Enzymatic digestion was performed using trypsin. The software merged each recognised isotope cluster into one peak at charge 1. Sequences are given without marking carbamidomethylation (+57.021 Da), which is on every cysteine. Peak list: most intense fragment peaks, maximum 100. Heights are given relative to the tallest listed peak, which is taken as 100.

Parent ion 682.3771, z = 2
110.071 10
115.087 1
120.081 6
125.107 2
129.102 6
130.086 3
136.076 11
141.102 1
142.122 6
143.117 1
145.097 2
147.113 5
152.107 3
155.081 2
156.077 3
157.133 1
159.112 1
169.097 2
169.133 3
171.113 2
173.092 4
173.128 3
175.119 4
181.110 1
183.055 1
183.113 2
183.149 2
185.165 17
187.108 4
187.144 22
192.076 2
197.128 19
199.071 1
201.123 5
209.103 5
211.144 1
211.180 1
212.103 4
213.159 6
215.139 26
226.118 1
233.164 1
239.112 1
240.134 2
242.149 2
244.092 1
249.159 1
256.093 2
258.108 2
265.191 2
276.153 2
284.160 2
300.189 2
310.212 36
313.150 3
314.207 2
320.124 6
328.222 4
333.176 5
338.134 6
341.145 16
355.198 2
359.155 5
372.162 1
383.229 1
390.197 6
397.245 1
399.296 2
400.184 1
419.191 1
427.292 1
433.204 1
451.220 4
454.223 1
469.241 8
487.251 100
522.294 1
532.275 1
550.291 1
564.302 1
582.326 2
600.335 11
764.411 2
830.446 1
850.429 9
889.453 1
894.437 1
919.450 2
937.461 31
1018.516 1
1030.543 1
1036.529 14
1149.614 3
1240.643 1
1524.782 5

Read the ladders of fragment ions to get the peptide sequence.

Precursor m/z = 682.3771, charge = 2+, neutral mass = 1362.740 Da.

The y-ion series, read from the C-terminus, with a start of 19.018 (water plus a proton):
y1 147.113: +128.095 = K
y2 276.153: +129.040 = E
y3 333.176: +57.023 = G
y4 390.197: +57.021 = G
y5 487.251: +97.054 = P
y6 600.335: +113.084 = L/I
y8 850.429: +250.094 = perhaps S + Y (order unknown)
y9 937.461: +87.032 = S
y10 1036.529: +99.068 = V
y11 1149.614: +113.085 = L/I
Mass difference, last y ion to MH+: 214.13 = perhaps L/I + T (order unknown)

b ladder, starting at 1.007 for a proton, read from the N-terminus:
b2 215.139: +214.132 = perhaps L/I + T (order unknown)
b3 328.222: +113.083 = L/I
b4 427.292: +99.070 = V
b? 764.411: +337.119 = residues not identified by this step

The steps fix [214.132]LVS[250.094]LPGGEK, where a mass stands for residues that they leave open. L = Leu or Ile.

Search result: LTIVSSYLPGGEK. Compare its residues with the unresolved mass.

Gap 214.132 -> LT (214.132)
Gap 250.094 -> SY (250.095)
Total: 1362.739 Da calculated, 1362.740 Da from the precursor.

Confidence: very strong
Ion assignments:
m/z 147.113: y1
m/z 276.153: y2
m/z 333.176: y3
m/z 390.197: y4
m/z 487.251: y5
m/z 600.335: y6
m/z 850.429: y8
m/z 937.461: y9
m/z 1036.529: y10
m/z 1149.614: y11
m/z 215.139: b2
m/z 328.222: b3
m/z 427.292: b4
m/z 764.411: b7
m/z 129.102: y1-H2O
m/z 130.086: y1-NH3
m/z 582.326: y6-H2O
m/z 919.450: y9-H2O
m/z 1018.516: y10-H2O
m/z 197.128: b2-H2O
m/z 310.212: b3-H2O
m/z 187.144: a2
m/z 399.296: a4
m/z 155.081: int. PG
m/z 159.112: int. VS-CO
m/z 169.097: int. VS-H2O
m/z 183.149: int. LP-CO
m/z 185.165: int. IV-CO
m/z 187.108: int. VS
m/z 211.144: int. LP
m/z 212.103: int. PGG
m/z 213.159: int. IV
m/z 244.092: int. GGE
m/z 300.189: int. IVS
m/z 314.207: int. TIV
m/z 320.124: int. SSY-H2O
m/z 338.134: int. SSY
m/z 341.145: int. PGGE
m/z 451.220: int. SSYL
m/z 136.076: imm Y